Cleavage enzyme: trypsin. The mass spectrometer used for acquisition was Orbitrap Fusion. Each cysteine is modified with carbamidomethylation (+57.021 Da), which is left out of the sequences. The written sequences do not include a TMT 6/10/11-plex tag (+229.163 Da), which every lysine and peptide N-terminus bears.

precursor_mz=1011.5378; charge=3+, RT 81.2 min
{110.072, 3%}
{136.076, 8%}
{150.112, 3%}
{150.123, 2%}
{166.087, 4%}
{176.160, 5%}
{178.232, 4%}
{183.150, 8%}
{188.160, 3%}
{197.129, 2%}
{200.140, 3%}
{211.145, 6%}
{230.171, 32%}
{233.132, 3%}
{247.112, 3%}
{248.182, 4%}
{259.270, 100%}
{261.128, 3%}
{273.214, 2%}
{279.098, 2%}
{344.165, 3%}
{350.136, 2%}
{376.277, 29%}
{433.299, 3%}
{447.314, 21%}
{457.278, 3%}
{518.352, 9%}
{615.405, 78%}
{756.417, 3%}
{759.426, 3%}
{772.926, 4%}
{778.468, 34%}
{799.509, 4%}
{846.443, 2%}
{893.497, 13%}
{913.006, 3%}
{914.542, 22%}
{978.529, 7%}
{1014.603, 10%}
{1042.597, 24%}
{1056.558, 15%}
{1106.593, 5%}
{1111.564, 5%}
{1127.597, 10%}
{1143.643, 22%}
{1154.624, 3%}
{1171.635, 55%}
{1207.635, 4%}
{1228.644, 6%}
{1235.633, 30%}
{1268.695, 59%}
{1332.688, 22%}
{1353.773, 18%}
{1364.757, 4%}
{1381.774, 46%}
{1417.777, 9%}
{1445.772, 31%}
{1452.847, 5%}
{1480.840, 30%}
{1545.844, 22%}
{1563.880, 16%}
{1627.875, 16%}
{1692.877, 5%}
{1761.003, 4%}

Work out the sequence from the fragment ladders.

A neutral mass of 3031.592 Da follows from the precursor at m/z 1011.5378 with charge 3+.

y series, reading in from the C-terminus, initial value water plus a proton (19.018):
y1 376.277: +357.259 = K(+229.16)
y2 447.314: +71.037 = A
y3 518.352: +71.038 = A
y4 615.405: +97.053 = P
y5 778.468: +163.063 = Y
y6 893.497: +115.029 = D
y7 1056.558: +163.061 = Y
y8 1127.597: +71.039 = A
y9 1228.644: +101.047 = T
Mass difference, last y ion to MH+: 1803.95 = a gap that this step does not resolve

b series, N-terminal residue first, counted from a proton (1.007):
b(n) 1106.593: +1105.586 = a gap that this step does not resolve
b(n) 1235.633: +129.040 = E
b(n) 1332.688: +97.055 = P
b(n) 1445.772: +113.084 = L/I

From b 1445.772, y 1228.644 and the neutral mass: 359.19 = a gap that this step does not resolve

Reading, N- to C-terminus: [gap 1105.586]EPL[gap 359.19]TAYDYPAAK (unresolved stretches are given as masses). Each L may be isoleucine.

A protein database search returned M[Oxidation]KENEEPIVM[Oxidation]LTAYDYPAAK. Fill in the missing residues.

1105.586 = [TMT6plex]-M[Oxidation]K[TMT6plex]ENE (calculated 1105.584)
359.19 = VM[Oxidation]L (calculated 359.188)
Peptide mass: 3031.585 Da (calculated).

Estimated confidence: 0.99
Peak labels:
| m/z | ion |
|---|---|
| 136.076 | immonium Y |
| 230.171 | intact tag |
| 350.136 | int AYD |
| 376.277 | y1 |
| 447.314 | y2 |
| 518.352 | y3 |
| 615.405 | y4 |
| 772.926 | b9^2 |
| 778.468 | y5 |
| 799.509 | b3-CH4SO |
| 846.443 | b10^2 |
| 893.497 | y6 |
| 1042.597 | b5-CH4SO |
| 1056.558 | y7 |
| 1106.593 | b5 |
| 1127.597 | y8 |
| 1171.635 | b6-CH4SO |
| 1207.635 | a6 |
| 1228.644 | y9 |
| 1235.633 | b6 |
| 1268.695 | b7-CH4SO |
| 1332.688 | b7 |
| 1381.774 | b8-CH4SO |
| 1417.777 | a8 |
| 1445.772 | b8 |
| 1480.840 | b9-CH4SO |
| 1627.875 | b10-CH4SO |